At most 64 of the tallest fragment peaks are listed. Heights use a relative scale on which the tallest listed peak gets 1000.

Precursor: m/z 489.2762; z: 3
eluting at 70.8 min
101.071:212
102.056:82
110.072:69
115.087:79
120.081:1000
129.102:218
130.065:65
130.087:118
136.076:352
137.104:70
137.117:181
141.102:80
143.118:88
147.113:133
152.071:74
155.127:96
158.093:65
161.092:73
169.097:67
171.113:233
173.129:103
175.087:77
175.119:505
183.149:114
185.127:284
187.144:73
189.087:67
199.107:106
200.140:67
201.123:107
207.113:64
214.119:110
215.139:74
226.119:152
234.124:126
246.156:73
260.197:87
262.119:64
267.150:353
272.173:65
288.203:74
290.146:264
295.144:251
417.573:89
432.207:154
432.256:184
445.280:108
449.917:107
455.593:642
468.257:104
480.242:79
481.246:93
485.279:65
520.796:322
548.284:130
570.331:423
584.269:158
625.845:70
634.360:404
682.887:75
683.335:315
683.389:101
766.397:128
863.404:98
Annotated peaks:
y1 175.119
y2 290.146
y8²⁺ 485.279
y9²⁺ 520.796
y10²⁺ 570.331
y11²⁺ 634.360
y12²⁺ 682.887
y12³⁺ 455.593
b2 199.107
y1-NH3 158.093
y11-NH3²⁺ 625.845
b5-NH3 480.242
a2 171.113
int. VRPD 468.257
Imm-Q 101.071
y12²⁺ iso1 683.389
Proposed peptide: TPQVAVIVRPDDR
Chance of being right: 0.99
Not ruled out: none
Chemical formula: C63H108N20O20
Mass error: +1.3 ppm
Backbone bonds with an ion: 7 of 12
Neutral mass: 1464.807 Da

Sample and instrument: The sample is from Homo sapiens. Experimental condition: material: cells; strain: 143B.TK- and its rho0 derivative (mixed); method: SILAC labelling, Q Exactive; silac mix: rho0 cells versus parental 143B.TK- cells. Fragmentation = HCD.